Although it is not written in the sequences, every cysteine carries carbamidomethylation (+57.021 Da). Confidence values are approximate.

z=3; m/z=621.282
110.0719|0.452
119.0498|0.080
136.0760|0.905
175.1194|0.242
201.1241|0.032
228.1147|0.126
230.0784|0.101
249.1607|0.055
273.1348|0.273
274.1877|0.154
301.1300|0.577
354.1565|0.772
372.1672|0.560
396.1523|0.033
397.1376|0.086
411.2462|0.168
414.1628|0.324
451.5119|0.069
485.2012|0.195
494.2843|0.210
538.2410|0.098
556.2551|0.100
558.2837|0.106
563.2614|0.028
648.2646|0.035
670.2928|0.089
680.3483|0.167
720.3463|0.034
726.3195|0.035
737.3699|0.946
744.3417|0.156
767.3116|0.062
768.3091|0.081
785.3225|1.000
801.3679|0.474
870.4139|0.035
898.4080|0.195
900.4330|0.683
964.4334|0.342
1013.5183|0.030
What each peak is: immonium H 110.07 | immonium Y 136.08 | y1 175.12 | int(ND) 230.08 | a2 273.13 | y2 274.19 | b2 301.13 | b3-H2O 354.16 | b3 372.17 | y3 411.25 | int(PSND) 414.16 | y4-CH4SO 494.28 | b5-H2O 538.24 | b5 556.26 | y4 558.28 | b6 670.29 | y6-CH4SO 680.35 | y7-CH4SO 737.37 | y6 744.34 | b7-H2O 767.31 | b7 785.32 | y7 801.37 | a8 870.41 | b8 898.41 | y8-CH4SO 900.43 | y8 964.43 | y9-CH4SO 1013.52
ID: HYAPSNDIYGGEM[Oxidation]HVR (prob. 0.99)
PTMs: oxidation on M13
Chemical formula: C80H116N24O26S
Calculated monoisotopic mass: 1860.8213 Da
Intensity explained: 91%
Protein match: Occludin (OCLN, Q16625)
Organism: Homo sapiens
Residues whose order the peaks leave open: H1-Y2, P4-S5, G11-E12

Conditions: Origin (species): Homo sapiens. Fragmentation technique: HCD.